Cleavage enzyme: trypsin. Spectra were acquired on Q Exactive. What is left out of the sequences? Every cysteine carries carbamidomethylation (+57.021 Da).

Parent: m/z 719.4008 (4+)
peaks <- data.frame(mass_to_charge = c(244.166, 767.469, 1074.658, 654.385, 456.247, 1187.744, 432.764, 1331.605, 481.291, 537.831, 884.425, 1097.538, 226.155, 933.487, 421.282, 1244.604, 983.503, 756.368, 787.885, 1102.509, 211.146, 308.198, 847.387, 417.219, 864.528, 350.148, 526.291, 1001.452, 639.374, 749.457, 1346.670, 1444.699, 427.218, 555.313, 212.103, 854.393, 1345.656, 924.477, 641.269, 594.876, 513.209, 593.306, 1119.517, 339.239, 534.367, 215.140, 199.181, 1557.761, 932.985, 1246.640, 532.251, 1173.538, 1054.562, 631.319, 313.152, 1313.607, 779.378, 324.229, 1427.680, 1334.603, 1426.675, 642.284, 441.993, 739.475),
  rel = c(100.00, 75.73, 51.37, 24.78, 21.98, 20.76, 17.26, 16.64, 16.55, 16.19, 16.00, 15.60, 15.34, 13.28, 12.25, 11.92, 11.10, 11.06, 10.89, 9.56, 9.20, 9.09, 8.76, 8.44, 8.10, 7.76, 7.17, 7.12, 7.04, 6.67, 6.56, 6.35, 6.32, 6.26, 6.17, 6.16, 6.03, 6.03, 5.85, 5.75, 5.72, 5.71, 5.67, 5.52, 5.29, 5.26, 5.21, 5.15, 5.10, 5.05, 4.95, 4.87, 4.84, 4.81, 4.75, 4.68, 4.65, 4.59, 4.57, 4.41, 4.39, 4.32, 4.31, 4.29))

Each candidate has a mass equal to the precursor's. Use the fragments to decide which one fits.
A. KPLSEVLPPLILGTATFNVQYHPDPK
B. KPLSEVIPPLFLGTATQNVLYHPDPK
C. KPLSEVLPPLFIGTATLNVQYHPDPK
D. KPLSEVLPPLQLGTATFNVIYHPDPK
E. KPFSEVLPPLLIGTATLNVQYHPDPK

(A)
Matching b and y ions: 22 for A, 15 for B, 18 for C, 15 for D and 8 for E.

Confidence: 0.99
What each peak is:
y2	244.166
b7	767.469
b10	1074.658
b6	654.385
y4	456.247
b11	1187.744
b8^2	432.764
b9^2	481.291
b10^2	537.831
y7	884.425
y9	1097.538
b2	226.155
internal-LPPL	421.282
y10	1244.604
y8	983.503
y6	756.368
y14^2	787.885
internal-PL	211.146
internal-LPP	308.198
b8	864.528
internal-HPD	350.148
internal-PLSEV	526.291
internal-PLSEVL	639.374
b7-H2O	749.457
y11 isotope	1346.670
internal-PLSE	427.218
b5	555.313
y11	1345.656
internal-YHPD	513.209
y5	593.306
b3	339.239
internal-PPLIL	534.367
y19^2	1054.562
y14-NH3^2	779.378
internal-PLI	324.229
a7	739.475